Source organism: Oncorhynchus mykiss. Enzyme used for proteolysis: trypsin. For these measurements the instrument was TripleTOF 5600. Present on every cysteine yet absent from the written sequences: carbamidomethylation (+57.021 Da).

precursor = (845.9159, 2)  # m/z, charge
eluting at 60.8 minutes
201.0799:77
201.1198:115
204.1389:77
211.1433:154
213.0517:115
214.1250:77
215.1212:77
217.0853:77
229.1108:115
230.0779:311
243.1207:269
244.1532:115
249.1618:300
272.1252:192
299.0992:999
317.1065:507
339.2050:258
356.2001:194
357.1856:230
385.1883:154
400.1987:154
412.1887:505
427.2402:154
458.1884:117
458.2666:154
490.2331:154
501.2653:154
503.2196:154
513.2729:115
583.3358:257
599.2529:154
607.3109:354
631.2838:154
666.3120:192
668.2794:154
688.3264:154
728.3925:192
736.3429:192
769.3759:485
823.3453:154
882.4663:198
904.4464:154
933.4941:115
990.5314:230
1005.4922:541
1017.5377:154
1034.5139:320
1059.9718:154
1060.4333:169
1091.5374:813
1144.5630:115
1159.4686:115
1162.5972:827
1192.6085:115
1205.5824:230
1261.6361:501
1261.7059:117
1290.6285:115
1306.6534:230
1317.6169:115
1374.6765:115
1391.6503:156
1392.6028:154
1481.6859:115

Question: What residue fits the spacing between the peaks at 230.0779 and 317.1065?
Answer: The gap equals 87.0286 and corresponds to serine (S), which has a residue mass of 87.0320.

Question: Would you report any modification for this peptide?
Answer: No, none to report.

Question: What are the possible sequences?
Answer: NDSIVAGGGAIEMELSK (99%)

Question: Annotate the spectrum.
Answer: 213.05 = b2-NH3 | 230.08 = b2 | 299.10 = b3-H2O | 317.11 = b3 | 412.19 = b4-H2O | 458.27 = y4-H2O | 607.31 = y5 | 736.34 = y6 | 1034.51 = y10 | 1091.54 = y11 | 1144.56 = y12-H2O | 1162.60 = y12 | 1261.64 = y13

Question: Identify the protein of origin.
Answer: T-complex protein 1 subunit eta (cct7, A0A8C7PV29), residues 405 to 421.

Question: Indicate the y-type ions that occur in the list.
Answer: y5, y6, y10, y11, y12 and y13.

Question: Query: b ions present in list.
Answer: b2 and b3.

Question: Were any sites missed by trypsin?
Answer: There are none.